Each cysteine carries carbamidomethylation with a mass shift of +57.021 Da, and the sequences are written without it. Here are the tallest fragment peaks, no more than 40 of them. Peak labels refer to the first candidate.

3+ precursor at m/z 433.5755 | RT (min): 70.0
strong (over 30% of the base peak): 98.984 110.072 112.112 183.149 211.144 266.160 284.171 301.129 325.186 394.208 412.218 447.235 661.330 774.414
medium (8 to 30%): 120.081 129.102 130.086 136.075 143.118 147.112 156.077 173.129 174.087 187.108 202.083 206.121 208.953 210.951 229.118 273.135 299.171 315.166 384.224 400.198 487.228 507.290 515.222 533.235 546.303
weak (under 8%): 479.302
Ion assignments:
| m/z | ion |
|---|---|
| 147.112 | y1 |
| 284.171 | y2 |
| 447.235 | y3 |
| 546.303 | y4 |
| 661.330 | y5 |
| 774.414 | y6 |
| 211.144 | b2 |
| 325.186 | b3 |
| 412.218 | b4 |
| 129.102 | y1-H2O |
| 130.086 | y1-NH3 |
| 266.160 | y2-H2O |
| 394.208 | b4-H2O |
| 507.290 | b5-H2O |
| 183.149 | a2 |
| 384.224 | a4 |
| 174.087 | int(NS-CO) |
| 202.083 | int(NS) |
| 229.118 | int(ID) |
| 273.135 | int(YH-CO) |
| 301.129 | int(YH) |
| 315.166 | int(LNS) |
| 400.198 | int(VYH) |
| 515.222 | int(DVYH) |
| 110.072 | immonium H |
| 136.075 | immonium Y |
Possible peptides:
  (+26.02)-ALNSIIDVYHK	very likely
Mods: an acetaldehyde adduct on the N-terminus
Monoisotopic mass: 1297.7030 Da
Share of listed intensity explained: 81%
Backbone bonds with an ion: 9 of 10
Source protein: Protein S100-A8 (S100A8, P05109)
Protein's organism: Homo sapiens
Order not fixed by the main ion series: A1-L2

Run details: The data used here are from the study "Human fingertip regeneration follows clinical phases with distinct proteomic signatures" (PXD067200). The sample was sourced from Homo sapiens. Recorded for this sample: material: wound fluid; clinical group: fingertip amputation wound; treatment: silicone finger cap. Protease for the digest: trypsin. The instrument in this experiment was Q Exactive HF.